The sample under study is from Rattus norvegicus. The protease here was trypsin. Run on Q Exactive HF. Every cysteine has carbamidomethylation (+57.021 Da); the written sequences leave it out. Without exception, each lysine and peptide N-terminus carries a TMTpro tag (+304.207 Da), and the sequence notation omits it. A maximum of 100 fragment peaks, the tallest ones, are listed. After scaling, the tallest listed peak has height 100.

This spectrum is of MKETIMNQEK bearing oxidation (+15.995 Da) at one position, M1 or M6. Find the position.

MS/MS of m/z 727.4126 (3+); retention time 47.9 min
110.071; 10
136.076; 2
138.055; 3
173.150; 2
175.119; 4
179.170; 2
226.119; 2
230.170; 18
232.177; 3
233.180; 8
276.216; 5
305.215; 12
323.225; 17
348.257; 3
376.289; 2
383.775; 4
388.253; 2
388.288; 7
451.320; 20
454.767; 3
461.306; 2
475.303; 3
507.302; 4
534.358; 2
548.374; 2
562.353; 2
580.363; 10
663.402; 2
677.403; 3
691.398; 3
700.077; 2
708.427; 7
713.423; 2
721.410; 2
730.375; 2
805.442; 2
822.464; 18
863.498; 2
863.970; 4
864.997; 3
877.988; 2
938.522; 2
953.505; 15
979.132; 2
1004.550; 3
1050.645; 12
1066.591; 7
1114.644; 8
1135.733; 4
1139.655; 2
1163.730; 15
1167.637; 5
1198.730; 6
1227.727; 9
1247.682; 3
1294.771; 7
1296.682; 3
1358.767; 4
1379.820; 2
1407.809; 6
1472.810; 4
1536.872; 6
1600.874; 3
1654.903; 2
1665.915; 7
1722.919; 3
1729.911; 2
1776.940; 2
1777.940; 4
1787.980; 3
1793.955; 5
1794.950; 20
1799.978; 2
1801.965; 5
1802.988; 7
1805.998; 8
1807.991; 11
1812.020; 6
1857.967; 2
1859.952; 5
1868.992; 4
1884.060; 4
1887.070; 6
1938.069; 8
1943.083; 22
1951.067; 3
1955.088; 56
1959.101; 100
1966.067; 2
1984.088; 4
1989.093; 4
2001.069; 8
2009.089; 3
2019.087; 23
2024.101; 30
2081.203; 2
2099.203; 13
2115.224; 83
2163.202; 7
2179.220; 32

Site: M1. Peptide: M[Oxidation]KETIMNQEK. y5 at 953.505, b4 at 1114.644 and b5 at 1227.727: consistent with M1, not with M6.

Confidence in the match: 0.99
Peak labels: 305.215 tag ion, 451.320 y1, 507.302 b3++, 562.353 y2-H2O, 580.363 y2, 691.398 y3-NH3, 708.427 y3, 721.410 parent-H2O+++, 805.442 y4-NH3, 822.464 y4, 864.997 y9++, 953.505 y5, 1050.645 b4-CH4SO, 1066.591 y6, 1114.644 b4, 1163.730 b5-CH4SO, 1167.637 y7, 1227.727 b5, 1294.771 b6-CH4SO, 1296.682 y8, 1358.767 b6, 1472.810 b7, 1536.872 b8-CH4SO, 1600.874 b8, 1665.915 b9-CH4SO, 1729.911 b9